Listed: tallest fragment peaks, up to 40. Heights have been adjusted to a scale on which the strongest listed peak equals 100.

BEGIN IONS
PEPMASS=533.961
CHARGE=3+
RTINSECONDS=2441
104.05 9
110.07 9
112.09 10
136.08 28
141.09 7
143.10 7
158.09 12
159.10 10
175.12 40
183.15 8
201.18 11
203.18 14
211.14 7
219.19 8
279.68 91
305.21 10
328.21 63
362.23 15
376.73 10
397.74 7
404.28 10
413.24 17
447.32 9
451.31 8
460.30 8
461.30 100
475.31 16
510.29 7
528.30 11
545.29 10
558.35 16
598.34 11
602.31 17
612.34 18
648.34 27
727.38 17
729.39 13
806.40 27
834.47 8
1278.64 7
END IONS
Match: (itraq8)-GLYRGFGPAMAR
Estimated probability: 99%
Modified residues: an iTRAQ 8-plex tag on the N-terminus
Explained intensity: 32%
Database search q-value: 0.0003
Measured neutral mass: 1598.861 Da
Order not shown by the fragments: Y3-R4, G5-F6, P8-A9, M10-A11
Annotated peaks:
imm. M	104.05
imm. R-NH3	112.09
imm. Y	136.08
y1-NH3	158.09
y1	175.12
b1	362.23
b4++	397.74
a2	447.32
b2	475.31
b7++	528.30
y5	545.29
y6	602.31
b9++	612.34
y8	806.40
b5-NH3	834.47

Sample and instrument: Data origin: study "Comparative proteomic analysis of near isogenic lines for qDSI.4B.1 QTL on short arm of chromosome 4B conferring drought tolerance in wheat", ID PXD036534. Material from Triticum aestivum was analysed. Conditions of this sample: strain: near-isogenic line pair qDSI.4B.1-8; material: flag leaf; time: 7 days after anthesis; fraction: 8. Digestion of the proteins employed trypsin. These spectra were measured on Q Exactive HF.